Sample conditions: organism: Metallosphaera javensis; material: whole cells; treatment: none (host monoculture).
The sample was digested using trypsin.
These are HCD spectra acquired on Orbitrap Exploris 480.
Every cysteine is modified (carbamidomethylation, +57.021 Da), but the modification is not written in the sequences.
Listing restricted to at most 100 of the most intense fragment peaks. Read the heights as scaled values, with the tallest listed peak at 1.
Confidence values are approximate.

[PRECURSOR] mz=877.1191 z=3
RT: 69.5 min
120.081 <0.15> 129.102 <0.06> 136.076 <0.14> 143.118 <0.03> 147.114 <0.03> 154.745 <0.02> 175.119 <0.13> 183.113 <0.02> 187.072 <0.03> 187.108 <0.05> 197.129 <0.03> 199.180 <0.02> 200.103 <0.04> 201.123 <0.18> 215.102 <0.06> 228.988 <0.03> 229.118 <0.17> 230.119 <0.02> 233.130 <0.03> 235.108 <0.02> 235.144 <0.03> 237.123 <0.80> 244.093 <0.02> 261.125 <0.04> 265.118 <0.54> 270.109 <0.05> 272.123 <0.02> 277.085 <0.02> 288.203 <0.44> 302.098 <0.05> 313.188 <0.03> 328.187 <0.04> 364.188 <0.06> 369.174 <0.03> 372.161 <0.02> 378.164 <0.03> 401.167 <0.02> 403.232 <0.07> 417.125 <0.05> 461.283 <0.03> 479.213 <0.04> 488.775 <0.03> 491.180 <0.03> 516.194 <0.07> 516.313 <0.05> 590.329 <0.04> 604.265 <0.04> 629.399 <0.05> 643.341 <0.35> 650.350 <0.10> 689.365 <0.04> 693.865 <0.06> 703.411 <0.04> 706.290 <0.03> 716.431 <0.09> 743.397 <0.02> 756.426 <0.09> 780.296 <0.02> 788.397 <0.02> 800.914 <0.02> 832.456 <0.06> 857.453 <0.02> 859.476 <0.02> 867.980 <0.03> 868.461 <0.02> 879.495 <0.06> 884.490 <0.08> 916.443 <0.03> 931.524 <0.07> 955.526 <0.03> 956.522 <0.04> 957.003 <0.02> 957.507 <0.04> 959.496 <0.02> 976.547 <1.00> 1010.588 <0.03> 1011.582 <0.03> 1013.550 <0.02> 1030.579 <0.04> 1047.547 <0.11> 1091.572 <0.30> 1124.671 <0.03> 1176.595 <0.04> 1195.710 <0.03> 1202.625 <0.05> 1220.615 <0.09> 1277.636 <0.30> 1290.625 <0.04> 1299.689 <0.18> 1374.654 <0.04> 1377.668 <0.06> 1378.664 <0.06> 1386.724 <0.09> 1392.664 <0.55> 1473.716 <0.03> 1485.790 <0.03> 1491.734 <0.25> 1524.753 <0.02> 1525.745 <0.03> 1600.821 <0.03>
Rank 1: IDVEM(ox)LAQIDVSPGDVVEIEGTRK
Est. probability: 99%
Mods: oxidation on M5 | Elemental formula: C112H189N29O41S | Monoisotopic mass: 2628.3316 Da | Precursor error: +1.5 ppm | Share of listed intensity explained: 17% | Order not shown by the fragments: I1-D2, E4-M5, A7-Q8, P13-D15, G21-R23
Assignments:
129.10,y1-H2O
147.11,y1
201.12,a2
229.12,b2
328.19,b3
461.28,y4
590.33,y5
604.27,b5
650.35,y12++
693.87,y13++
703.41,y6
743.40,y14++
800.91,y15++
832.46,y7
857.45,y16++
916.44,b8
931.52,y8
957.00,y18++
957.51,y18++ M+1
1013.55,y19++
1030.58,y9
1299.69,y12
1386.72,y13
1485.79,y14
1600.82,y15
Looks chimeric with: DIFSNEYQIPEELR [z=2] - y1 175.12, y2 288.20, y5 643.34, y6 756.43, y7 884.49, y8 1047.55, y9 1176.60, y10 1290.63, y11 1377.67